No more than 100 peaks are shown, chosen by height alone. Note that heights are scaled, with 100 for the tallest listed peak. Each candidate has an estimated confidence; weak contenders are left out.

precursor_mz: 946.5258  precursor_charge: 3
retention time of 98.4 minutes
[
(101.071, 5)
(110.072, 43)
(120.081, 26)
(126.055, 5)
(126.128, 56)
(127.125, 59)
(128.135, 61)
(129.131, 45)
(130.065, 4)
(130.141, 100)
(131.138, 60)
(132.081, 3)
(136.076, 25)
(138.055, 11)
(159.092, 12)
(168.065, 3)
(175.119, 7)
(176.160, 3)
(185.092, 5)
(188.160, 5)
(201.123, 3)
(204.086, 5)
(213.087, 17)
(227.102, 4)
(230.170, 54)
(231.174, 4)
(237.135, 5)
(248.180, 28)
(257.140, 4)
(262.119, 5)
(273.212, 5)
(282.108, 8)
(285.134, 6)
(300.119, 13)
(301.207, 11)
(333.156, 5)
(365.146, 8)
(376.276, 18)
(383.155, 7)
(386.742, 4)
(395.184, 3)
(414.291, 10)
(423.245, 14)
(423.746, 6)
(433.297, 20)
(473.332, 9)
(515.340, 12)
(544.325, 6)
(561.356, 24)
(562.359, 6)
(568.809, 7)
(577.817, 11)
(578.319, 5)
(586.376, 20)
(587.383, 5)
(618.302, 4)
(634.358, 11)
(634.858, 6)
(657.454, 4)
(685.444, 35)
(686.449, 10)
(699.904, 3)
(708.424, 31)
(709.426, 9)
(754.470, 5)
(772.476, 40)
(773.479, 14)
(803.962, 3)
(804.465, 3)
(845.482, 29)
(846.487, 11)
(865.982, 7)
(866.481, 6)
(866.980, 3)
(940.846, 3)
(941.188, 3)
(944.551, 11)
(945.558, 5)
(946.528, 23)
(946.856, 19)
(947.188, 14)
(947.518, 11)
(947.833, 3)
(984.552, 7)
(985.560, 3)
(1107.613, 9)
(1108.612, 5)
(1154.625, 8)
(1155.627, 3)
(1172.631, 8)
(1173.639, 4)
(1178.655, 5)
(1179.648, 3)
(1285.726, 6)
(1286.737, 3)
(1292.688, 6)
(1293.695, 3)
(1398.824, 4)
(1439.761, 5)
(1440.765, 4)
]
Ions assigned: 101.071 = Imm-Q, 110.072 = Imm-H, 120.081 = Imm-F, 126.128 = tag reporter, 127.125 = tag reporter, 128.135 = tag reporter, 129.131 = tag reporter, 130.141 = tag reporter, 131.138 = tag reporter, 136.076 = Imm-Y, 185.092 = int. SP, 213.087 = int. PD, 230.170 = tag ion, 231.174 = tag ion iso1, 237.135 = int. VH, 257.140 = int. HF-CO, 262.119 = int. FN, 273.212 = a1, 282.108 = int. SPD-H2O, 285.134 = int. HF, 300.119 = int. SPD, 301.207 = b1, 333.156 = int. FNA, 376.276 = y1, 414.291 = b2, 423.245 = y5^2, 423.746 = y5^2 iso1, 433.297 = y2, 515.340 = b3, 544.325 = y3-NH3, 561.356 = y3, 562.359 = y3 iso1, 586.376 = b4, 587.383 = b4 iso1, 657.454 = a5, 685.444 = b5, 686.449 = b5 iso1, 708.424 = y4, 709.426 = y4 iso1, 754.470 = b6-H2O, 772.476 = b6, 773.479 = b6 iso1, 845.482 = y5, 846.487 = y5 iso1, 940.846 = precursor-NH3^3, 941.188 = precursor-NH3^3 iso1, 944.551 = y6, 945.558 = y6 iso1, 946.528 = precursor^3, 946.856 = precursor^3 iso1, 947.188 = precursor^3 iso2, 947.518 = precursor^3 iso3, 984.552 = b8, 985.560 = b8 iso1, 1107.613 = y7, 1108.612 = y7 iso1, 1154.625 = b10-H2O, 1155.627 = b10-H2O iso1, 1172.631 = b10, 1173.639 = b10 iso1, 1178.655 = y8, 1179.648 = y8 iso1, 1285.726 = b11, 1286.737 = b11 iso1, 1292.688 = y9, 1293.695 = y9 iso1, 1439.761 = y10, 1440.765 = y10 iso1
Match: (+229.16)-ALTAVSPDSTLLFNAYVHFQGK(+229.16)
Probability: 99%
Other possibilities: none
Modifications: a TMT 6/10/11-plex tag on the N-terminus and a TMT 6/10/11-plex tag on K22 | Chemical formula: C126[13C]8H207N29[15N]2O36 | Error: +0.9 ppm | Matched intensity: 85% | Cleavages seen: 19 of 21 | Precursor neutral mass: 2836.556 Da | Residues whose order the peaks leave open: P7-D8, S9-T10

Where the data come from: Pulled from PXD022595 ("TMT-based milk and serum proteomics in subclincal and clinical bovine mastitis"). The sample comes from Bos taurus. The digesting enzyme was trypsin. The mass spectrometer used for acquisition was Q Exactive.